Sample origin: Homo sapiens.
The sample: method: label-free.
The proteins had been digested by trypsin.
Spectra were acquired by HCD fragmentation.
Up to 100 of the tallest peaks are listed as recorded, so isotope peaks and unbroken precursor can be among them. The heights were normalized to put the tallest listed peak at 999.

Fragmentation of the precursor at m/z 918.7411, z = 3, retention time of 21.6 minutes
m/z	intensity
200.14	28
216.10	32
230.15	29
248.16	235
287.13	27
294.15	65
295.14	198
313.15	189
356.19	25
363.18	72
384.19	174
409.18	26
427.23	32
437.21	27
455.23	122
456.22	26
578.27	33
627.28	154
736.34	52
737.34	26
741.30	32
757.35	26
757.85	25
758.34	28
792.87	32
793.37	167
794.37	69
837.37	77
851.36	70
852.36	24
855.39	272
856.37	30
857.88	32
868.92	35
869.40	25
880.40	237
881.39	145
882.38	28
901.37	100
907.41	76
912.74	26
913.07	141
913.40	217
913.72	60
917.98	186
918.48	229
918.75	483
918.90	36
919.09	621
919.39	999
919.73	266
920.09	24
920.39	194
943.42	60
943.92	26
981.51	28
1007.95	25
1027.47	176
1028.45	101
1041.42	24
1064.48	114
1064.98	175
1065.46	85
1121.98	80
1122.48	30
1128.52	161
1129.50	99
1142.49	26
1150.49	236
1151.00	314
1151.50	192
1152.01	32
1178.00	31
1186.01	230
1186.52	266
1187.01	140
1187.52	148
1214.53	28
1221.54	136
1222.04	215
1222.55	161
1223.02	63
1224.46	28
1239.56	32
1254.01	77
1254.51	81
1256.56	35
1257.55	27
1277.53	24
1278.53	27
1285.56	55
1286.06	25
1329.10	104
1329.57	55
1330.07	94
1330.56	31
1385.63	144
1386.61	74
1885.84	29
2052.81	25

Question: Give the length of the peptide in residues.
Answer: The peptide is 27 residues long.

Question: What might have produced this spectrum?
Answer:
1. PSQAAGDNQGDEAKEQTFSGGTSQDTK [0.99]

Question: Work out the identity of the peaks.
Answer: 248.16 y2, 363.18 y3, 578.27 y5, 736.34 y7, 793.37 y8, 880.40 y9, 1027.47 y10, 1128.52 y11, 1256.56 y12, 1385.63 y13, 757.35 y14^2+, 792.87 y15^2+, 1885.84 y18, 943.42 y18^2+, 1064.48 y20^2+, 1121.98 y21^2+, 1150.49 y22^2+, 1186.01 y23^2+, 1221.54 y24^2+, 1285.56 y25^2+, 1329.10 y26^2+, 313.15 b3, 384.19 b4, 455.23 b5, 627.28 b7, 1041.42 b11, 1254.01 b25^2+, 230.15 y2-H2O, 1239.56 y12-NH3, 295.14 b3-H2O, 437.21 b5-H2O, 851.36 b9-H2O, 1224.46 b13-NH3, 741.30 b15-NH3^2+, 855.39 b17-H2O^2+, 356.19 a4, 427.23 a5, 912.74 precursor-H2O^3+, 913.07 precursor-NH3^3+, 200.14 int. AK, 216.10 int. SQ, 287.13 int. SQA, 737.34 y7 isotope, 757.85 y14^2+ isotope, 794.37 y8 isotope, 881.39 y9 isotope, 913.40 precursor-NH3^3+ isotope, 943.92 y18^2+ isotope, 1064.98 y20^2+ isotope, 1122.48 y21^2+ isotope, 1151.00 y22^2+ isotope, 1151.50 y22^2+ 2nd isotope, 1152.01 y22^2+ 3rd isotope, 1186.52 y23^2+ isotope, 1187.01 y23^2+ 2nd isotope, 1187.52 y23^2+ 3rd isotope, 1222.04 y24^2+ isotope, 1254.51 b25^2+ isotope, 1257.55 y12 isotope, 1286.06 y25^2+ isotope

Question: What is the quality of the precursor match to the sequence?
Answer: The calculated m/z equals 918.7410; accordingly, the error equals +0.1 ppm.

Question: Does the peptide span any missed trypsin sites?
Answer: 1 in total, after K14.